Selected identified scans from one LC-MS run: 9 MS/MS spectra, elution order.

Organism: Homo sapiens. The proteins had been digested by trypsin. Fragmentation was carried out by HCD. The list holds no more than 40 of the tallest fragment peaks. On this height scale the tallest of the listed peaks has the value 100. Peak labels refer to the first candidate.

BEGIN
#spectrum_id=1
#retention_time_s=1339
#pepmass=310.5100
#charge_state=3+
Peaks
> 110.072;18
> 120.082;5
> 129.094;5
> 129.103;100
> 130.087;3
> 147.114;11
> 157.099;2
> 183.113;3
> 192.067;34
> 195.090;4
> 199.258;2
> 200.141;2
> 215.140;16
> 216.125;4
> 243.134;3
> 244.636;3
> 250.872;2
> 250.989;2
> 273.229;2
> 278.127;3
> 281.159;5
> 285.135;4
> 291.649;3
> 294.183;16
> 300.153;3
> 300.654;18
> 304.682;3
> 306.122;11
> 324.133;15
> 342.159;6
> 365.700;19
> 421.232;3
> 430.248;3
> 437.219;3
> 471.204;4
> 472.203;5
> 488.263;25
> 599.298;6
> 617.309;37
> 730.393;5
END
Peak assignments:
m/z 147.11: y1 +K
m/z 294.18: y2 +F
m/z 216.13: y3 2+ +H
m/z 488.26: y4 +G
m/z 244.64: y4 2+
m/z 617.31: y5 +E
m/z 730.39: y6 +L
m/z 365.70: y6 2+
m/z 200.14: b2 +AK
m/z 129.10: y1-H2O
m/z 130.09: y1-NH3
m/z 599.30: y5-H2O
m/z 300.15: y5-H2O 2+
m/z 421.23: y7-NH3 2+
m/z 183.11: b2-NH3
m/z 306.12: EGH-H2O internal
m/z 324.13: EGH internal
m/z 342.16: GHF internal
m/z 437.22: LEGH internal
m/z 471.20: EGHF internal
m/z 110.07: imm. H
m/z 120.08: imm. F
Peptide: AKLEGHFK
Match confidence: 0.90
Modifications: none
Error: -5.2 ppm
Taxon: Homo sapiens

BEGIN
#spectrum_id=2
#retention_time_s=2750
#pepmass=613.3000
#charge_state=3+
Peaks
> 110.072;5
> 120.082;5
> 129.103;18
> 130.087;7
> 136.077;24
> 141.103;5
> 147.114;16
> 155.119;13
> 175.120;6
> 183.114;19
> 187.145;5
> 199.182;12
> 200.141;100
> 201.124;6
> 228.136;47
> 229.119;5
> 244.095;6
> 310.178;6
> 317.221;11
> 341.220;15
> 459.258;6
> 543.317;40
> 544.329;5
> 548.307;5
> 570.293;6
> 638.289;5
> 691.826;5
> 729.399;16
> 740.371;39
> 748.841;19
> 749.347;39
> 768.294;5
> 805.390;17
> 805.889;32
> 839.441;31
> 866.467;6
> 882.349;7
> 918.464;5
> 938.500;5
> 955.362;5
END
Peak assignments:
m/z 147.11: y1 +K
m/z 317.22: y3 +GL
m/z 543.32: y5 +PE
m/z 729.40: y6 +W
m/z 866.47: y7 +H
m/z 691.83: y12 2+
m/z 749.35: y13 2+ +D
m/z 805.89: y14 2+ +I
m/z 228.14: b2 +NL
m/z 341.22: b3 +I
m/z 129.10: y1-H2O
m/z 130.09: y1-NH3
m/z 200.14: a2
m/z 201.12: ID-CO internal
m/z 229.12: ID internal
m/z 110.07: imm. H
Peptide: NLIDEDGTNHWPEGLK
Match confidence: 0.99
Modifications: none
Error: +7.6 ppm
Taxon: Homo sapiens

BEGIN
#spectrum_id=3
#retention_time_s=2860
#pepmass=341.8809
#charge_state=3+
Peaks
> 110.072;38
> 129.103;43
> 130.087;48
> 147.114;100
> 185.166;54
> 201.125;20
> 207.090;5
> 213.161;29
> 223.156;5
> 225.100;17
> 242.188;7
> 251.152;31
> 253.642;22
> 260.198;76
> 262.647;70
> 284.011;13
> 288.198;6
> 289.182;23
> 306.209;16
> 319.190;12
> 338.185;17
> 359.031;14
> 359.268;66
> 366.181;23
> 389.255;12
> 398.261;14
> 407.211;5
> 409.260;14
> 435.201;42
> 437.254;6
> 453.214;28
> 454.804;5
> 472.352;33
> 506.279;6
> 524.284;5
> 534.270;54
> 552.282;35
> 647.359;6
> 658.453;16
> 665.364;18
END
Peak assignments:
m/z 147.11: y1 +K
m/z 260.20: y2 +I
m/z 359.27: y3 +V
m/z 472.35: y4 +L
m/z 658.45: y6 +SV
m/z 398.26: y7 2+ +H
m/z 454.80: y8 2+ +L
m/z 366.18: b3 +N(deam)LH
m/z 453.21: b4 +S
m/z 552.28: b5 +V
m/z 665.36: b6 +L
m/z 129.10: y1-H2O
m/z 130.09: y1-NH3
m/z 242.19: y2-H2O
m/z 389.26: y7-H2O 2+
m/z 435.20: b4-H2O
m/z 534.27: b5-H2O
m/z 647.36: b6-H2O
m/z 201.13: a2
m/z 338.19: a3
m/z 524.28: a5
m/z 185.17: VL-CO internal
m/z 207.09: HS-H2O internal
m/z 213.16: VL internal
m/z 223.16: LH-CO internal
m/z 225.10: HS internal
m/z 251.15: LH internal
m/z 437.25: LHSV internal
m/z 110.07: imm. H
Peptide: N(deam)LHSVLVIK
Match confidence: 0.99
Modifications: deamidation on N1
Error: +8.2 ppm
Taxon: Homo sapiens

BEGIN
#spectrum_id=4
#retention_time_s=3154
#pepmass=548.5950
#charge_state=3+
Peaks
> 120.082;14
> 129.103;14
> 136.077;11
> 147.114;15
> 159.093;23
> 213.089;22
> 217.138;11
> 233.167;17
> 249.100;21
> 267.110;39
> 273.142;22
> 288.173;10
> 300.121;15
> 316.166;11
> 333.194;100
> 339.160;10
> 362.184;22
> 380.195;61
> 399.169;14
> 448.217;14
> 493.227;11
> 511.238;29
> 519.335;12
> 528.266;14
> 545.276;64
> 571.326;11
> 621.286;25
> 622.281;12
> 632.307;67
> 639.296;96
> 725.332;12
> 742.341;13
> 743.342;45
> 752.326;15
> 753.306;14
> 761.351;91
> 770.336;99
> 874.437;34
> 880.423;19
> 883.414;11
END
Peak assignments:
m/z 147.11: y1 +K
m/z 333.19: y2 +W
m/z 448.22: y3 +D
m/z 545.28: y4 +P
m/z 273.14: y4 2+
m/z 632.31: y5 +S
m/z 761.35: y6 +Q(deam)
m/z 874.44: y7 +L
m/z 267.11: b2 +EH
m/z 380.20: b3 +I
m/z 511.24: b4 +M
m/z 639.30: b5 +Q
m/z 770.34: b6 +M
m/z 883.41: b7 +L
m/z 129.10: y1-H2O
m/z 316.17: y2-NH3
m/z 743.34: y6-H2O
m/z 249.10: b2-H2O
m/z 362.18: b3-H2O
m/z 493.23: b4-H2O
m/z 621.29: b5-H2O
m/z 752.33: b6-H2O
m/z 753.31: b6-NH3
m/z 742.34: a6
m/z 213.09: PD internal
m/z 300.12: SPD internal
m/z 399.17: PDW internal
m/z 159.09: imm. W
Peptide: EHIMQMLQ(deam)SPDWK
Match confidence: 0.99
Modifications: deamidation on Q8
Error: +9.0 ppm
Taxon: Homo sapiens

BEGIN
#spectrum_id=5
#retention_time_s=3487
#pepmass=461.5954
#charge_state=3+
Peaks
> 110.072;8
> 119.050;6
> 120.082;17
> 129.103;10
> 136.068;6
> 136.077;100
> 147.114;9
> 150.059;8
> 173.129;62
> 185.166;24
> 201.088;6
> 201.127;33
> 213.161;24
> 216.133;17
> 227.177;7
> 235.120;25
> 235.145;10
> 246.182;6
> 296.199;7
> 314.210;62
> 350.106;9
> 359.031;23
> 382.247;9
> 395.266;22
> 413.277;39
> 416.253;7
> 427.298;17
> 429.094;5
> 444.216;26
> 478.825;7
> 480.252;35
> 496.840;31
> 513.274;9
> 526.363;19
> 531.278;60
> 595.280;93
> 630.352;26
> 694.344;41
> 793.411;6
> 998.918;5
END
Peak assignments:
m/z 147.11: y1 +K
m/z 246.18: y2 +V
m/z 480.25: y4 +SM(ox)
m/z 595.28: y5 +D
m/z 694.34: y6 +V
m/z 201.13: b2 +SL
m/z 314.21: b3 +L
m/z 413.28: b4 +V
m/z 526.36: b5 +L
m/z 129.10: y1-H2O
m/z 416.25: y4-CH4SO
m/z 531.28: y5-CH4SO
m/z 630.35: y6-CH4SO
m/z 793.41: y7-CH4SO
m/z 296.20: b3-H2O
m/z 395.27: b4-H2O
m/z 173.13: a2
m/z 185.17: LV-CO internal
m/z 213.16: LV internal
m/z 227.18: LL internal
m/z 350.11: DSM(ox) internal
m/z 136.08: imm. Y
Peptide: SLLVLYVDSM(ox)VK
Match confidence: 0.99
Modifications: oxidation on M10
Error: +8.4 ppm
Taxon: Homo sapiens

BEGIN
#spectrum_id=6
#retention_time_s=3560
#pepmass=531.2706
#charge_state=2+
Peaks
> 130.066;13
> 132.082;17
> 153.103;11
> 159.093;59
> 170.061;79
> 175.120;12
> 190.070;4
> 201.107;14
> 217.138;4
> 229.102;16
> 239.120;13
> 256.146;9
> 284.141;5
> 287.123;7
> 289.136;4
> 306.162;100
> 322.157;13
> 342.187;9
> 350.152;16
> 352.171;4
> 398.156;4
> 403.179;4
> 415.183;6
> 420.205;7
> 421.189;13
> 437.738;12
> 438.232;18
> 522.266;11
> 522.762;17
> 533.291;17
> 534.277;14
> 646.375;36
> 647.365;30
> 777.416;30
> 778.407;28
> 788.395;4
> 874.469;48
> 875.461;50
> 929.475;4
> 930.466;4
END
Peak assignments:
m/z 175.12: y1 +R
m/z 306.16: y2 +M
m/z 421.19: y3 +N(deam)
m/z 534.28: y4 +L
m/z 647.37: y5 +L
m/z 778.41: y6 +M
m/z 875.46: y7 +P
m/z 438.23: y7 2+
m/z 284.14: b2 +WP
m/z 415.18: b3 +M
m/z 289.14: y2-NH3
m/z 403.18: y3-H2O
m/z 256.15: a2
m/z 522.27: precursor-H2O 2+
m/z 522.76: precursor-NH3 2+
m/z 201.11: PM-CO internal
m/z 229.10: PM internal
m/z 342.19: PML internal
m/z 159.09: imm. W
Peptide: WPMLLN(deam)MR
Match confidence: 0.99
Modifications: deamidation on N6
Error: +6.4 ppm
Taxon: Homo sapiens

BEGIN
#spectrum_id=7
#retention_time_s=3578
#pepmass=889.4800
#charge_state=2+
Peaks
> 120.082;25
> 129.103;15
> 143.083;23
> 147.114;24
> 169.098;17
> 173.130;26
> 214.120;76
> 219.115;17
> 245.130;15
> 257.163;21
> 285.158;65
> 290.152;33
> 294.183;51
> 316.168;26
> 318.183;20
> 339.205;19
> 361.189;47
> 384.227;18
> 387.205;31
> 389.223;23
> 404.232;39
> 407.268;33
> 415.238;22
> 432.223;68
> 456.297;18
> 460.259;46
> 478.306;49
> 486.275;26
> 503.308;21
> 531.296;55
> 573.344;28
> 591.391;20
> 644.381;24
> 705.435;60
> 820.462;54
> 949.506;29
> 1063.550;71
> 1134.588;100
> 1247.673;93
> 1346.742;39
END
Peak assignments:
m/z 147.11: y1 +K
m/z 294.18: y2 +F
m/z 407.27: y3 +L
m/z 478.31: y4 +A
m/z 591.39: y5 +I
m/z 705.44: y6 +N
m/z 820.46: y7 +N(deam)
m/z 949.51: y8 +E
m/z 1063.55: y9 +N
m/z 1134.59: y10 +A
m/z 1247.67: y11 +L
m/z 1346.74: y12 +V
m/z 143.08: b2 +AA
m/z 214.12: b3 +A
m/z 285.16: b4 +A
m/z 432.22: b5 +F
m/z 531.30: b6 +V
m/z 644.38: b7 +L
m/z 129.10: y1-H2O
m/z 257.16: a4
m/z 404.23: a5
m/z 219.12: AF internal
m/z 290.15: AAF internal
m/z 318.18: AFV internal
m/z 361.19: AAAF internal
m/z 389.22: AAFV internal
m/z 120.08: imm. F
Peptide: AAAAFVLANEN(deam)NIALFK
Match confidence: 0.85
Other candidates: AAAAFVLANENN(deam)IALFK 0.05
The fragments leave the site open.
Modifications: deamidation on N11
Error: +2.5 ppm
Taxon: Homo sapiens

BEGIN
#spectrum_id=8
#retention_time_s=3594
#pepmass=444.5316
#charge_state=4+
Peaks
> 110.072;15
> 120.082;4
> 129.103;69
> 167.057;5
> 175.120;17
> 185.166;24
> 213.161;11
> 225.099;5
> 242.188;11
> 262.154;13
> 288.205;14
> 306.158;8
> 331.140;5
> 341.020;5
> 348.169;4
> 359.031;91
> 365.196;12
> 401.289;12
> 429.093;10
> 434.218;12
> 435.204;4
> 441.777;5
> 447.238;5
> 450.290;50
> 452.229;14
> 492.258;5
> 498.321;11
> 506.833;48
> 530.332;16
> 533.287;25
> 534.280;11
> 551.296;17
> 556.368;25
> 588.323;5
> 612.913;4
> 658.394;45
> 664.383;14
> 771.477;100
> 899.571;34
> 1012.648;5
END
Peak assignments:
m/z 175.12: y1 +R
m/z 288.21: y2 +I
m/z 401.29: y3 +L
m/z 530.33: y4 +E
m/z 658.39: y5 +Q
m/z 771.48: y6 +L
m/z 899.57: y7 +K
m/z 450.29: y7 2+
m/z 506.83: y8 2+ +I
m/z 556.37: y9 2+ +V
m/z 612.91: y10 2+ +L
m/z 365.20: b3 +NLH
m/z 452.23: b4 +S
m/z 551.30: b5 +V
m/z 664.38: b6 +L
m/z 441.78: y7-NH3 2+
m/z 498.32: y8-NH3 2+
m/z 348.17: b3-NH3
m/z 434.22: b4-H2O
m/z 435.20: b4-NH3
m/z 533.29: b5-H2O
m/z 185.17: VL-CO internal
m/z 213.16: VL internal
m/z 225.10: HS internal
m/z 242.19: IK internal
m/z 110.07: imm. H
Peptide: NLHSVLVIKLQELIR
Match confidence: 0.99
Modifications: none
Error: +8.1 ppm
Taxon: Homo sapiens

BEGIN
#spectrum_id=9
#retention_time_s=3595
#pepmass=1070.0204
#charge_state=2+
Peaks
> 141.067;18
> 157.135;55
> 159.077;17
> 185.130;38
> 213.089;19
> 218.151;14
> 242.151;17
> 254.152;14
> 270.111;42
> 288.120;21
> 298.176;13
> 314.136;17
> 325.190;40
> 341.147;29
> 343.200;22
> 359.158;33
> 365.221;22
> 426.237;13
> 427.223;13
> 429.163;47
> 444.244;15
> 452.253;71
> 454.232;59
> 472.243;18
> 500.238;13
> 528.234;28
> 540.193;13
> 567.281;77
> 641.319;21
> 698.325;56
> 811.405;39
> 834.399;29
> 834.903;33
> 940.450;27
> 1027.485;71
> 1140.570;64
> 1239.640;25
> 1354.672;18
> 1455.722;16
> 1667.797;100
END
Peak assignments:
m/z 218.15: y2 +AK
m/z 365.22: y3 +F
m/z 452.25: y4 +S
m/z 567.28: y5 +N(deam)
m/z 698.33: y6 +M
m/z 811.41: y7 +I
m/z 940.45: y8 +E
m/z 1027.49: y9 +S
m/z 1140.57: y10 +L
m/z 1239.64: y11 +V
m/z 1354.67: y12 +D
m/z 1455.72: y13 +T
m/z 1667.80: y15 +PD
m/z 834.40: y15 2+
m/z 185.13: b2 +AI
m/z 242.15: b3 +G
m/z 343.20: b4 +T
m/z 472.24: b5 +E
m/z 325.19: b4-H2O
m/z 454.23: b5-H2O
m/z 157.14: a2
m/z 141.07: GT-H2O internal
m/z 159.08: GT internal
m/z 213.09: PD internal
m/z 270.11: GTE-H2O internal
m/z 288.12: GTE internal
m/z 314.14: PDT internal
m/z 429.16: PDTD internal
m/z 528.23: PDTDV internal
m/z 641.32: PDTDVL internal
m/z 834.90: y15 2+ M+1
Peptide: AIGTEPDTDVLSEIMN(deam)SFAK
Match confidence: 0.99
Modifications: deamidation on N16
Error: +8.1 ppm
Taxon: Homo sapiens